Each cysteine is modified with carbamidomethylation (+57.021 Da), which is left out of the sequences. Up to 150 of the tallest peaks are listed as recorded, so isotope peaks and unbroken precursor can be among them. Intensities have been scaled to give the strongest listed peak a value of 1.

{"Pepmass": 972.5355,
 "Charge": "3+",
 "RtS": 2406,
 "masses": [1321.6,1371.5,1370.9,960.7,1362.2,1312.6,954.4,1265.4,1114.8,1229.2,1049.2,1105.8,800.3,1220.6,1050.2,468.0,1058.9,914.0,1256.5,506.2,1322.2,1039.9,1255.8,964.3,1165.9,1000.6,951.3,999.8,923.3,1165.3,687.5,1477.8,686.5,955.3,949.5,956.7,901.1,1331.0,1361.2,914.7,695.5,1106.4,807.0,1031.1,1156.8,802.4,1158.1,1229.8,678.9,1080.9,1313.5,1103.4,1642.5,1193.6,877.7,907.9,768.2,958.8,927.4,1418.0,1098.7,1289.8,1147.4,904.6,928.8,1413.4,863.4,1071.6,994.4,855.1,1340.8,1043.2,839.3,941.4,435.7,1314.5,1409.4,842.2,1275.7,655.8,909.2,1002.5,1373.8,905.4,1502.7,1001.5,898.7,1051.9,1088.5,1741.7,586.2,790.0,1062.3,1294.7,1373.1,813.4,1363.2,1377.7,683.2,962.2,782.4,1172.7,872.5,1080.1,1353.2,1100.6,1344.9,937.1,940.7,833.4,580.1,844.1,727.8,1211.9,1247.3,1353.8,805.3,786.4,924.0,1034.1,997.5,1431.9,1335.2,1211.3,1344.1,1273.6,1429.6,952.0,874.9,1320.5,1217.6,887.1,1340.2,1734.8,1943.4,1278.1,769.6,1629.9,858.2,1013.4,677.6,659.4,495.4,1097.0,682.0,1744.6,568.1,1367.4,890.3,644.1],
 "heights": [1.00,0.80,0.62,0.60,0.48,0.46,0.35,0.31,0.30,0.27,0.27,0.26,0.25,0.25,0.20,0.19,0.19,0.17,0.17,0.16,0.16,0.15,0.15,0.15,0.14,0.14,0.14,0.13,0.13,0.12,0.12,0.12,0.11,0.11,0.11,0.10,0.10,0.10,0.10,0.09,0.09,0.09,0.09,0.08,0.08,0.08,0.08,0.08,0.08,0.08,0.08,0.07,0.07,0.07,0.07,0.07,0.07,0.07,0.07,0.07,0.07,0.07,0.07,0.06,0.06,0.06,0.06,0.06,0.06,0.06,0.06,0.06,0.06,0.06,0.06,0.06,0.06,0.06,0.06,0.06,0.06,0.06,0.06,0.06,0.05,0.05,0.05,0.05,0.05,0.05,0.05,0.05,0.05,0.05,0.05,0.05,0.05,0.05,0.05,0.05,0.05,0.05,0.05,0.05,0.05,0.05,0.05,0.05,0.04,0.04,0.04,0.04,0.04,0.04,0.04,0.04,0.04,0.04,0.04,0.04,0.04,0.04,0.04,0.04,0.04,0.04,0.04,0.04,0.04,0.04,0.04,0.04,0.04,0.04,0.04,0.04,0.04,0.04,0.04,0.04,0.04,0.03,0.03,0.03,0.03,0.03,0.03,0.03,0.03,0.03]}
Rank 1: LVAEVASKTNDIAGDGTTTATVLTQAIVR
Reliability: high, 90%
Not ruled out: n/a
Theoretical neutral mass: 2914.5611 Da | Precursor error: +8.1 ppm | Share of listed intensity explained: 36% | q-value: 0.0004 | Organism: Trichococcus patagoniensis | Observed mass: 2914.585 Da
Interpreted peaks:
- y5, 586.2
- y6, 687.5
- y7, 800.3
- b19-H2O^2, 914.0
- b19^2, 923.3
- b20-H2O^2, 949.5
- y9, 1000.6
- y9 isotope, 1001.5
- b22^2, 1058.9
- y10, 1071.6
- b23-H2O^2 or b23-NH3^2, 1106.4
- y22-H2O^2 or b23^2, 1114.8
- b24-H2O^2, 1156.8
- b24^2, 1165.9
- y11, 1172.7
- b25-H2O^2, 1220.6
- y12-H2O, 1255.8
- b26^2, 1265.4
- b13, 1312.6
- b13 isotope, 1313.5
- b27^2, 1321.6
- b28-H2O^2, 1362.2
- b28^2, 1371.5
- y14, 1431.9

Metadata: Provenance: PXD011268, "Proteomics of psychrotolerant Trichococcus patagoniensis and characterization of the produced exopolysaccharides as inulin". The biological material was derived from Trichococcus patagoniensis. The sample: strain: DSM 18806T; material: cells; treatment: growth at 0 °C; extract: French press lysate, in-gel tryptic digest; fraction: gel slice b. The enzyme used for digestion was trypsin. Fragmentation by CID; spectra measured on LTQ Orbitrap. The fragment scans are low resolution (about ±0.5 m/z).